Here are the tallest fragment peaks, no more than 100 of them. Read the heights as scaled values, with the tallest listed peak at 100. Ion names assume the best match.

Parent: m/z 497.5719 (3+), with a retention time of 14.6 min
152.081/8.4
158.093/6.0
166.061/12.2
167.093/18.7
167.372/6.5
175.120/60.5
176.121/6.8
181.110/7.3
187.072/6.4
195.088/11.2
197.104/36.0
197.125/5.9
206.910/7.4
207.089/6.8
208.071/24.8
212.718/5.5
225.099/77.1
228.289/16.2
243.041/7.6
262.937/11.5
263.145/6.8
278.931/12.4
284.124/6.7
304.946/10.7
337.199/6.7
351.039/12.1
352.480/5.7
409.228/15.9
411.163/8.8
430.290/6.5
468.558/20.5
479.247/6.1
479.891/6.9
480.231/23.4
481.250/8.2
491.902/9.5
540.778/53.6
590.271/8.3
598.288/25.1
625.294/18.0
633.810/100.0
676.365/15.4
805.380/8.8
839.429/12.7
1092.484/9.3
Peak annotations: 633.810 [y11²⁺] | 225.099 [b2] | 175.120 [y1] | 540.778 [y9²⁺] | 197.104 [a2] | 598.288 [y10²⁺] | 625.294 [y11-NH3²⁺] | 409.228 [y3] | 676.365 [y6-NH3] | 839.429 [y7-NH3] | 491.902 [precursor-NH3³⁺] | 411.163 [b4] | 590.271 [b11²⁺] | 207.089 [b2-H2O] | 176.121 [y1 iso1] | 187.072 [int(AD)] | 158.093 [y1-NH3]
Likeliest peptide: SHADSHYAGRPHR
Chance of being right: 99%
Other candidates: none
Modified residues: none; Calculated monoisotopic mass: 1489.6923 Da; Precursor mass error: +1.0 ppm; Intensity explained: 61%; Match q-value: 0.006; Protein: Double-stranded RNA-binding zinc finger protein JAZ (692886, Q2F5Z3); Neutral mass: 1489.694 Da; Order not fixed by the main ion series: S1-H2, S5-R10

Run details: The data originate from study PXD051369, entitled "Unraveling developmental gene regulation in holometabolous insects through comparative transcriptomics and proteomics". The sample material stems from Bombyx mori. Recorded for this sample: material: whole animal; time: pupa, day 3 post-pupation; stage: pupa. The digesting enzyme was trypsin. MS2 spectra: HCD, acquired on Orbitrap Exploris 480.